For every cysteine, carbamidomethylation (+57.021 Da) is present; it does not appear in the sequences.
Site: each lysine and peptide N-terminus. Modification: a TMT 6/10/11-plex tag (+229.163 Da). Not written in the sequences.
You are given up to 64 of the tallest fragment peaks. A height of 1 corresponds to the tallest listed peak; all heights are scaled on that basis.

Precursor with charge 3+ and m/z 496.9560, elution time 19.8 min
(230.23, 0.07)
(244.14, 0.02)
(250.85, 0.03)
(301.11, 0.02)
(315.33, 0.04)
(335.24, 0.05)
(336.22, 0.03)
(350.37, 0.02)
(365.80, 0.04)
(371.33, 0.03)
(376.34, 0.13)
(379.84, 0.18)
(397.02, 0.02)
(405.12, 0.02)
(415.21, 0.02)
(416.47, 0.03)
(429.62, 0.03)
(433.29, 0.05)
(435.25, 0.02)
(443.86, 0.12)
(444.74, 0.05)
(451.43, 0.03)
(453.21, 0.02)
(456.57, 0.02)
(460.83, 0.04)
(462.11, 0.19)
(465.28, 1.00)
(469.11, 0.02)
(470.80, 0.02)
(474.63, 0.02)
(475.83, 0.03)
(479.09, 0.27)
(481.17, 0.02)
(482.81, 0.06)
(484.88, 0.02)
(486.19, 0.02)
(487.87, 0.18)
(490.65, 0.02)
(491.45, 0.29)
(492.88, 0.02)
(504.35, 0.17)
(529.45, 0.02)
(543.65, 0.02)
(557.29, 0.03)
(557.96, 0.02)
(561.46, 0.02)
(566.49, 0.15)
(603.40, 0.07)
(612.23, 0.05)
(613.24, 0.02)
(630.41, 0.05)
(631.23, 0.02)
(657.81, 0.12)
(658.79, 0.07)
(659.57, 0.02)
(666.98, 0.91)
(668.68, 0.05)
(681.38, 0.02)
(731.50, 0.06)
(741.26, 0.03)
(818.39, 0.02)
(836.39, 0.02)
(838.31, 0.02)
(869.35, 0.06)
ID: NREEQVQK
Confidence: 99%
Modifications: only the fixed ones | Chemical formula: C57[13C]8H111N17[15N]2O20 | Calculated monoisotopic mass: 1487.8462 Da | Mass error: -0.0 ppm | Share of listed intensity explained: 14% | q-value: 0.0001
Peak labels: 376.34 (y(1)+), 504.35 (y(2)+), 603.40 (y(3)+), 731.50 (y(4)+), 379.84 (b(4)++), 443.86 (b(5)++), 557.29 (b(7)++)

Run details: Species sampled: Mus musculus. The peptides come from proteins digested with trypsin. Fragmentation mode: CID. MS2 resolution: low (0.5 m/z tolerance).